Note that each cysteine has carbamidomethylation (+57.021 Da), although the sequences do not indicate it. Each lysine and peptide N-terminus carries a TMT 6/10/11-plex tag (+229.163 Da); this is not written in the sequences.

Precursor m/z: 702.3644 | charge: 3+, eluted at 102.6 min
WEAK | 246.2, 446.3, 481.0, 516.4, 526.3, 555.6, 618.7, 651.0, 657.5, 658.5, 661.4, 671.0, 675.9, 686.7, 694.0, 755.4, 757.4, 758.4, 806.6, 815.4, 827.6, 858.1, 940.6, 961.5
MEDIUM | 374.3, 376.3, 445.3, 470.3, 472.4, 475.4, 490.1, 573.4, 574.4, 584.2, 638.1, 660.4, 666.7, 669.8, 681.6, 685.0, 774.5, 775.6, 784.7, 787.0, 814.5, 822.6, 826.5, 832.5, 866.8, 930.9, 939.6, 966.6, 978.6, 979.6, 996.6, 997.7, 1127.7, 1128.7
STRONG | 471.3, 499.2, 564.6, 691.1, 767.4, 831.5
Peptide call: QIPSGNLGMFGNSGAAQAR
Confidence in the match: near certain
PTMs: only the fixed ones | Formula: C86[13C]4H146N27[15N]O28S | Calculated monoisotopic mass: 2104.0687 Da | Precursor error: +1.3 ppm | Cleavages seen: 13 of 18 | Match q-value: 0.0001 | Precursor neutral mass: 2104.071 Da | Order not fixed by the main ion series: Q1-I2, P3-N6, A18-R19
Ions assigned:
246.2,y2
374.3,y3
445.3,y4
446.3,y4 iso1
471.3,b2
472.4,b2 iso1
490.1,y10²⁺
516.4,y5
555.6,y11²⁺ or b9-H2O²⁺
564.6,b9²⁺
573.4,y6
574.4,y6 iso1
638.1,b10²⁺
657.5,b11-H2O²⁺
660.4,y7
661.4,y7 iso1
666.7,b11²⁺
757.4,y8-NH3
767.4,b13²⁺
774.5,y8
814.5,y9-NH3
815.4,y9-NH3 iso1
826.5,b6
831.5,y9
832.5,y9 iso1
866.8,b16²⁺
930.9,b17²⁺
939.6,b7
940.6,b7 iso1
961.5,y10-NH3
978.6,y10
996.6,b8
997.7,b8 iso1
1127.7,b9

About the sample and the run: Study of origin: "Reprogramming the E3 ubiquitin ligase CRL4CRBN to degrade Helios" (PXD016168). The biological source of the sample is Homo sapiens. Sample details: run type: fraction series; strain: Jurkat; material: cells; health: T-cell acute lymphoblastic leukemia cell line; time: 4 hours; tmt channels: vehicle (DMSO) x3, ALV1 1 µM, ALV2 1 µM; fraction: 10. Proteolytic enzyme: trypsin. Instrument: Orbitrap Fusion Lumos (fragmentation by CID). Fragment tolerance: 0.5 m/z.